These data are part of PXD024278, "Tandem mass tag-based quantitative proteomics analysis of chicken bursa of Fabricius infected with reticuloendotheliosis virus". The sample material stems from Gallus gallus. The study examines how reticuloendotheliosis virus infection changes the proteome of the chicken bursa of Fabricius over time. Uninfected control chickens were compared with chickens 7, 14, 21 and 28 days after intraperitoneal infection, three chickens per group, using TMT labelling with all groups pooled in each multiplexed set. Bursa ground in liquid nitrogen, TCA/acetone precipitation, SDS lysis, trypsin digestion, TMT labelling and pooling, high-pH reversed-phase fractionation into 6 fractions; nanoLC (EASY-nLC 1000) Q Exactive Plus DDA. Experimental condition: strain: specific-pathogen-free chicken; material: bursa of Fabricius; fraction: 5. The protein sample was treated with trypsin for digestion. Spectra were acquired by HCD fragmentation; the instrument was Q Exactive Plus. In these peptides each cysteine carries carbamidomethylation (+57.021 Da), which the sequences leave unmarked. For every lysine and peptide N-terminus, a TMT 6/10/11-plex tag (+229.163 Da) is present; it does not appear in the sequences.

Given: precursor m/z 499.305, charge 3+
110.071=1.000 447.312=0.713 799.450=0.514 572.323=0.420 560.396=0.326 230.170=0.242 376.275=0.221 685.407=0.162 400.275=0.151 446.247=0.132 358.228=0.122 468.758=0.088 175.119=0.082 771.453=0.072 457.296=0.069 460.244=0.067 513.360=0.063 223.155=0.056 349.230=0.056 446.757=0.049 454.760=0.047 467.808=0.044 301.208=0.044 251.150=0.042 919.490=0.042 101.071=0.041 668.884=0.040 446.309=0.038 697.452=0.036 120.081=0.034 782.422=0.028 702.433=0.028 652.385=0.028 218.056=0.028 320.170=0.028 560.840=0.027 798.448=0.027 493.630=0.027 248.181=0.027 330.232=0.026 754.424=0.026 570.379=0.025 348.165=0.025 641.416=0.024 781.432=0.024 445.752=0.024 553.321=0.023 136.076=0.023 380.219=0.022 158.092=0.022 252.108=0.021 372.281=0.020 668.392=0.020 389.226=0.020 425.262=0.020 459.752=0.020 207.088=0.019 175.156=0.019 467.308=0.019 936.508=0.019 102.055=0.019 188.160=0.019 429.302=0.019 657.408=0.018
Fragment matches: imm Q (101.071), imm H (110.071), HL-28 internal (223.155), cleaved tag (230.170), HL internal (251.150), NH internal (252.108), a(1) (330.232), y(4)^2+ (349.230), b(1) (358.228), y(1) (376.275), a(2) (429.302), y(2) (447.312), b(2) (457.296), b(6)-18^2+ (459.752), b(6)-17^2+ (460.244), b(6)^2+ (468.758), precursor-17^3+ (493.630), y(3) (560.396), y(8)-18^2+ (560.840), b(3) (572.323), a(4) (657.408), b(4) (685.407), y(4) (697.452), a(5) (771.453), b(5)-18 (781.432), b(5)-17 (782.422), b(5) (799.450), b(6)-17 (919.490), b(6) (936.508)
Putative IDs: {"QVDLNHLAK": 0.99}
Formula: C61[13C]8H116N16[15N]2O18; Calculated monoisotopic mass: 1494.8924 Da; Share of listed intensity explained: 78%; Bond coverage: 8 of 8; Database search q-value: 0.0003; Protein: PrdX deacylase domain-containing protein 1 (PRORSD1P, A0A8V0YXW9); Protein positions: 127-135; Measured neutral mass: 1494.893 Da; Residues whose order the peaks leave open: none